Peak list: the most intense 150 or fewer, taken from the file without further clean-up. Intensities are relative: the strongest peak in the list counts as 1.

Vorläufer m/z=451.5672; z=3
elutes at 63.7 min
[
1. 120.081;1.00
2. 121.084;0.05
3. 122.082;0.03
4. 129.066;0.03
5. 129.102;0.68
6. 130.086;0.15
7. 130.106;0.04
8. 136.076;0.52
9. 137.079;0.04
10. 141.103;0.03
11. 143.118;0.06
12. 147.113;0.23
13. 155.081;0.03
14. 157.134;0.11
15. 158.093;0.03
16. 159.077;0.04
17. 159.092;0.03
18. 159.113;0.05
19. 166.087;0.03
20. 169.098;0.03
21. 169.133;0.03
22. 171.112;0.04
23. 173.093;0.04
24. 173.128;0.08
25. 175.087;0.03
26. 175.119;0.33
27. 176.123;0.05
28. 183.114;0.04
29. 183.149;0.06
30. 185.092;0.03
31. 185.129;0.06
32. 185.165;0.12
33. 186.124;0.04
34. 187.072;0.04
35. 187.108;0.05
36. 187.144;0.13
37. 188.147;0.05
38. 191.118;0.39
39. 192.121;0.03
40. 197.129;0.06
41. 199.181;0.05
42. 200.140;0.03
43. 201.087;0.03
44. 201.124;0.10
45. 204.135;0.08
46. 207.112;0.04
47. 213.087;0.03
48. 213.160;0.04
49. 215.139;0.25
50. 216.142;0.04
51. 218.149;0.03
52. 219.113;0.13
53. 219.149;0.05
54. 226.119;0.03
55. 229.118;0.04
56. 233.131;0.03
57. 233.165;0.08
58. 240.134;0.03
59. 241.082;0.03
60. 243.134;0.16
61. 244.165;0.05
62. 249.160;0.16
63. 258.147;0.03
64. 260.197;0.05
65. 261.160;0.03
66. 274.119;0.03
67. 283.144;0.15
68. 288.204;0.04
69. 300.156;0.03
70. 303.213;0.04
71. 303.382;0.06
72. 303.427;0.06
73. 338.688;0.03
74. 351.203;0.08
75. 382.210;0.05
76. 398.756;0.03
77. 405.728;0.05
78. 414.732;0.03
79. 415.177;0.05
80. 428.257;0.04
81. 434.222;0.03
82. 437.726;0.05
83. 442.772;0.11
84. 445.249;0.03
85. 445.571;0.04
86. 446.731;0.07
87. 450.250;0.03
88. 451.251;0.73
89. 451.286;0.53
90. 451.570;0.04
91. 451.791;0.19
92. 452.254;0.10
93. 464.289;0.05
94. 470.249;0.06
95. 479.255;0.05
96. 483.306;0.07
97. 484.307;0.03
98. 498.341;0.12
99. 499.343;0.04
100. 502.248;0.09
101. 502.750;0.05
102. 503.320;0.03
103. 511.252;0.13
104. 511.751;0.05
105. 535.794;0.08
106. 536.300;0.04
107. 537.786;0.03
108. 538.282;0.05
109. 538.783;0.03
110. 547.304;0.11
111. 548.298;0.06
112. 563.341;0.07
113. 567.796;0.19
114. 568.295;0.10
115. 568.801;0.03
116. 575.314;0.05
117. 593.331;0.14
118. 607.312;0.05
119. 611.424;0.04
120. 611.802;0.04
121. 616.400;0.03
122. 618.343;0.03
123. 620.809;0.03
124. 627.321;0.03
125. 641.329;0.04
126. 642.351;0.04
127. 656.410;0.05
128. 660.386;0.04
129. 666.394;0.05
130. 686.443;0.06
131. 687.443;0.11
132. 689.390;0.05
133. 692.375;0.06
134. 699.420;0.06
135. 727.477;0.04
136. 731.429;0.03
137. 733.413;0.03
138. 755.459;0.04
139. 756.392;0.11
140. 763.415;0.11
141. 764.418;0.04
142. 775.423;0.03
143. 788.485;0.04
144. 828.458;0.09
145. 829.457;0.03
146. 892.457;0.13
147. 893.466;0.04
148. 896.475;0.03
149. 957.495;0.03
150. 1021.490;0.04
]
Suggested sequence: AFLEEAELM[Oxidation]KR, 99%
Mods: oxidation on M9
Precursor mass error: -0.6 ppm
Intensity explained: 29%
Backbone bonds with an ion: 8 of 10
Protein: Tyrosine-protein kinase (Src42A, A0A2B4RMG5)
Protein's organism: Stylophora pistillata
Order not fixed by the main ion series: E7-M9
Marked peaks: 120.081: immonium F | 121.084: immonium F M+1 | 158.093: y1-NH3 | 175.119: y1 | 176.123: y1 M+1 | 191.118: a2 | 192.121: a2 M+1 | 219.113: b2 | 303.213: y2 | 382.210: y6(2+) | 414.732: y7-CH4SO(2+) | 437.726: y7-H2O(2+) | 446.731: y7(2+) | 451.570: precursor(3+) | 479.255: y8-CH4SO(2+) | 502.248: y8-H2O(2+) | 502.750: y8-H2O(2+) M+1 | 511.252: y8(2+) | 511.751: y8(2+) M+1 | 535.794: y9-CH4SO(2+) | 536.300: y9-CH4SO(2+) M+1 | 567.796: y9(2+) | 568.295: y9(2+) M+1 | 568.801: y9(2+) M+2 | 641.329: y10(2+) | 692.375: y5 | 763.415: y6 | 764.418: y6 M+1 | 828.458: y7-CH4SO | 829.457: y7-CH4SO M+1 | 892.457: y7 | 893.466: y7 M+1 | 957.495: y8-CH4SO | 1021.490: y8

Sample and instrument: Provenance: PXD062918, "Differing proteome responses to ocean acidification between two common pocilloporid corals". Sample species: Stylophora pistillata. Conditions of this sample: material: whole body tissue; treatment: seawater pCO2 ~480 ppm (control); time: 62 days; medium: seawater at 28 C; method: Q Exactive HF, label-free. Digestion protease: trypsin. Fragmentation method: HCD.